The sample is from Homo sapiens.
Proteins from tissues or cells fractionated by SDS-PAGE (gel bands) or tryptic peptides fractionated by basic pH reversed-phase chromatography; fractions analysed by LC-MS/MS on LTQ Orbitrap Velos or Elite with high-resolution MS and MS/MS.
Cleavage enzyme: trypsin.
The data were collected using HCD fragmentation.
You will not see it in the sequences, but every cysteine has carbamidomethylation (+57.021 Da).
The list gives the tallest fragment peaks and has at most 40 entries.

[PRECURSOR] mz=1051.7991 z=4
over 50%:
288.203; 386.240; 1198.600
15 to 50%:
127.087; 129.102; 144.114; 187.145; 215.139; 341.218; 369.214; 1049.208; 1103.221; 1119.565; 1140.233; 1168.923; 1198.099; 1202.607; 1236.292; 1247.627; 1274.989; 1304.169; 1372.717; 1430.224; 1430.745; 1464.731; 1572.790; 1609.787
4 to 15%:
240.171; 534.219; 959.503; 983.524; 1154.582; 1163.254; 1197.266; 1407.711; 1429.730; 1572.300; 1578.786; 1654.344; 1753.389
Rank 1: (ac)-TLKLTTPTYGDLNHLVSATMSGVTTCLRFPGQLNADLR (0.85); else something unlisted (0.15)
Molecular formula: C183H299N51O58S2 | Monoisotopic mass: 4203.1456 Da | Mass error: +5.1 ppm | Share of listed intensity explained: 51% | Backbone bonds with an ion: 13 of 37 | Neutral mass: 4203.167 Da
Peak identities: {"y2": 288.203, "int. PTYGD": 534.219, "y17 2+": 959.503, "y9": 983.524, "y21 2+": 1154.582, "y32 3+": 1168.923, "y22 2+": 1198.099, "y22 2+ 13C": 1198.600, "y33 3+": 1202.607, "y34 3+": 1236.292, "y23 2+": 1247.627, "y24 2+": 1304.169, "y25 2+": 1372.717, "y26 2+": 1429.730, "y26 2+ 13C": 1430.224, "y29 2+": 1572.300, "y29 2+ 13C": 1572.790}